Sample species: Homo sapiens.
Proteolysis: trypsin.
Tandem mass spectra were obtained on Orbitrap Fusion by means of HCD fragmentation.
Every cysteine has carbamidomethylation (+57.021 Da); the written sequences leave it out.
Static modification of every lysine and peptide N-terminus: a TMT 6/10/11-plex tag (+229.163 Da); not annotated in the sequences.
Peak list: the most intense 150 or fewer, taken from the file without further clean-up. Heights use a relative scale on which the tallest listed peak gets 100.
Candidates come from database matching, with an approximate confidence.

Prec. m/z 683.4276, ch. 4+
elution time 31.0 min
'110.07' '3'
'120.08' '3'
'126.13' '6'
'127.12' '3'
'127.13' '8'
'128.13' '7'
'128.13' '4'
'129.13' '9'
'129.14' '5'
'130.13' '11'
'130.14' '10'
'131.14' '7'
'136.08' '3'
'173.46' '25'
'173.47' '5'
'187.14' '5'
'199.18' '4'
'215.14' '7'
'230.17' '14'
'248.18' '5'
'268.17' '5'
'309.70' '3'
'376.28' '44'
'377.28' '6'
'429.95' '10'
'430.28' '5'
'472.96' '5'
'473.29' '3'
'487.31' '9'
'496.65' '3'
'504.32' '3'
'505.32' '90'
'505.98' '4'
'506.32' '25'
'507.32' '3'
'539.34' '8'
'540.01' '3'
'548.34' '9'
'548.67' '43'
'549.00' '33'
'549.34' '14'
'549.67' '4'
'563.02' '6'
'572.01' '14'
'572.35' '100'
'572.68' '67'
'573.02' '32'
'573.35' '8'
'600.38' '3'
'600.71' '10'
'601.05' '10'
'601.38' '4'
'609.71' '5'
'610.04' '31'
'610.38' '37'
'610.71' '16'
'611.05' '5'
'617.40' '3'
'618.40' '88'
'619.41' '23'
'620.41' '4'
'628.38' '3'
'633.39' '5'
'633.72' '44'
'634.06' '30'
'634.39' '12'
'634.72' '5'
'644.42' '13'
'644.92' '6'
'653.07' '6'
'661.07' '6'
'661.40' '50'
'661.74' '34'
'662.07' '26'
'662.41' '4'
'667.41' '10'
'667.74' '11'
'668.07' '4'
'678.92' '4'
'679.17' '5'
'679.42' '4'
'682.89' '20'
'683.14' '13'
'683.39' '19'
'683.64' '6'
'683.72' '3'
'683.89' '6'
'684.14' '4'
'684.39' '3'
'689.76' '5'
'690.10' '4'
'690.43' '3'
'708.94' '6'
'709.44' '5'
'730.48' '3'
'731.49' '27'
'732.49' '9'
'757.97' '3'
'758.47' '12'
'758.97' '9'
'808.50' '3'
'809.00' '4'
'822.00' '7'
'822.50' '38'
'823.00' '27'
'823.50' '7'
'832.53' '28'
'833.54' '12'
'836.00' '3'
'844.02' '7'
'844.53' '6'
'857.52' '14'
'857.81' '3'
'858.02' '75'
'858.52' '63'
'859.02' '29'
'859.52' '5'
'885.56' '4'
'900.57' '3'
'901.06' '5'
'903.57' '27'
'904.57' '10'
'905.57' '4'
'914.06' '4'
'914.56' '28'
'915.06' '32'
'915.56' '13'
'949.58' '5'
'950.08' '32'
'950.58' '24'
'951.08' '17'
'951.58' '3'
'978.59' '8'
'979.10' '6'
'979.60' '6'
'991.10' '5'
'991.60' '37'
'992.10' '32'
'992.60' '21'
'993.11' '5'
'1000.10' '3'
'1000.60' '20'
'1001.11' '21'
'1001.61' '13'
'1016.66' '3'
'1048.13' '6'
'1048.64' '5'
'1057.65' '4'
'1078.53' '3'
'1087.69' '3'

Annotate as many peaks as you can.
376.28 [y(1) +K] | 505.32 [y(2) +E] | 618.40 [y(3) +I] | 309.70 [y(3)²⁺] | 731.49 [y(4) +L] | 832.53 [y(5) +T] | 903.57 [y(6) +A] | 1016.66 [y(7) +I] | 1087.69 [y(8) +A] | 644.42 [b(5)²⁺] | 429.95 [b(5)³⁺] | 708.94 [b(6)²⁺ +E] | 472.96 [b(6)³⁺] | 758.47 [b(7)²⁺ +V] | 505.98 [b(7)³⁺] | 822.50 [b(8)²⁺ +Q] | 548.67 [b(8)³⁺] | 858.02 [b(9)²⁺ +A] | 572.35 [b(9)³⁺] | 914.56 [b(10)²⁺ +I] | 610.04 [b(10)³⁺] | 950.08 [b(11)²⁺ +A] | 633.72 [b(11)³⁺] | 1000.60 [b(12)²⁺ +T] | 667.41 [b(12)³⁺] | 487.31 [y(2)-H2O] | 885.56 [y(6)-H2O] | 991.60 [b(12)-H2O²⁺] | 1048.13 [b(13)-H2O²⁺] | 678.92 [precursor-H2O⁴⁺] | 679.17 [precursor-NH3⁴⁺] | 187.14 [int(TL-CO)] | 215.14 [int(TL)] | 230.17 [cleaved tag] | 126.13 [reporter] | 127.12 [reporter] | 127.13 [reporter] | 128.13 [reporter] | 128.13 [reporter] | 129.13 [reporter] | 129.14 [reporter] | 130.13 [reporter] | 130.14 [reporter] | 131.14 [reporter] | 377.28 [y(1)+i] | 430.28 [b(5)³⁺+i] | 473.29 [b(6)³⁺+i] | 506.32 [y(2)+i] | 507.32 [y(2)+2i] | 549.00 [b(8)³⁺+i] | 549.34 [b(8)³⁺+2i] | 549.67 [b(8)³⁺+3i] | 572.68 [b(9)³⁺+i] | 573.02 [b(9)³⁺+2i] | 573.35 [b(9)³⁺+3i] | 610.38 [b(10)³⁺+i] | 610.71 [b(10)³⁺+2i] | 611.05 [b(10)³⁺+3i] | 619.41 [y(3)+i] | 620.41 [y(3)+2i] | 634.06 [b(11)³⁺+i] | 634.39 [b(11)³⁺+2i] | 634.72 [b(11)³⁺+3i] | 644.92 [b(5)²⁺+i] | 667.74 [b(12)³⁺+i] | 668.07 [b(12)³⁺+2i] | 679.42 [precursor-NH3⁴⁺+i] | 709.44 [b(6)²⁺+i] | 732.49 [y(4)+i] | 758.97 [b(7)²⁺+i] | 823.00 [b(8)²⁺+i] | 823.50 [b(8)²⁺+2i] | 833.54 [y(5)+i] | 858.52 [b(9)²⁺+i] | 859.02 [b(9)²⁺+2i] | 859.52 [b(9)²⁺+3i] | 904.57 [y(6)+i] | 905.57 [y(6)+2i] | 915.06 [b(10)²⁺+i] | 915.56 [b(10)²⁺+2i] | 950.58 [b(11)²⁺+i] | 951.08 [b(11)²⁺+2i] | 951.58 [b(11)²⁺+3i] | 992.10 [b(12)-H2O²⁺+i] | 992.60 [b(12)-H2O²⁺+2i] | 993.11 [b(12)-H2O²⁺+3i] | 1001.11 [b(12)²⁺+i] | 1001.61 [b(12)²⁺+2i] | 1048.64 [b(13)-H2O²⁺+i]

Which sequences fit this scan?
VKKEDEVQAIATLIEK (99%)